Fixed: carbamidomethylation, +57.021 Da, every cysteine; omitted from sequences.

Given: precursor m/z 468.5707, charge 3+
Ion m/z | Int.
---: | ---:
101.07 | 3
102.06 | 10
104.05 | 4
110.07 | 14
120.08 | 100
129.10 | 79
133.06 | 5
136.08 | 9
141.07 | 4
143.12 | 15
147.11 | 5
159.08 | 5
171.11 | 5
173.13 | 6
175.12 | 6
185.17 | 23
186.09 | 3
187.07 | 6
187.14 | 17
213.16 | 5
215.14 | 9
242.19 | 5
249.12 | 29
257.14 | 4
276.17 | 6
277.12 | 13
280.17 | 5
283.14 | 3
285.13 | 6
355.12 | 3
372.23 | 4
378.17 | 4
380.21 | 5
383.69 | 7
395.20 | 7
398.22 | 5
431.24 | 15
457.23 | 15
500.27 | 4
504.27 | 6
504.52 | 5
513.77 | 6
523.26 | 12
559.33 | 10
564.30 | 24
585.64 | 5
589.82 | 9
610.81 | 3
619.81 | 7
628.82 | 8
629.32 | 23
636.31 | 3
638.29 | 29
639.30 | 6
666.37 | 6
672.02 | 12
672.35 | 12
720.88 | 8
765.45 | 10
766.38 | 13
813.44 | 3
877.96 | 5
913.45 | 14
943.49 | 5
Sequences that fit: {"FETLFKN[Deamidated]QYGR": "98%"}
PTMs: deamidation on N7
Theoretical neutral mass: 1402.6881 Da
Mass error: +1.5 ppm
Matched intensity: 48%
Bond coverage: 9 of 10
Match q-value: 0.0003
Observed mass: 1402.690 Da
Residues the ladder does not order: Y9-G10
Fragment annotation:
m/z 120.08: imm. F
m/z 638.29: y5+
m/z 249.12: a2+
m/z 564.30: y9++
m/z 187.14: TL-CO internal
m/z 457.23: y7++
m/z 913.45: y7+
m/z 766.38: y6+
m/z 277.12: b2+
m/z 523.26: y4+
m/z 102.06: imm. E
m/z 215.14: TL internal
m/z 136.08: imm. Y
m/z 628.82: y10++
m/z 619.81: y10-H2O++
m/z 383.69: y6++
m/z 395.20: y3+
m/z 276.17: FK internal
m/z 513.77: y8++
m/z 175.12: y1+
m/z 378.17: b3+
m/z 101.07: imm. Q

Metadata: Conditions of this sample: material: tempeh; extract: SDS lysate, S-Trap tryptic peptides. Proteolysis: trypsin. How were the spectra acquired? On Orbitrap Exploris 480, using HCD.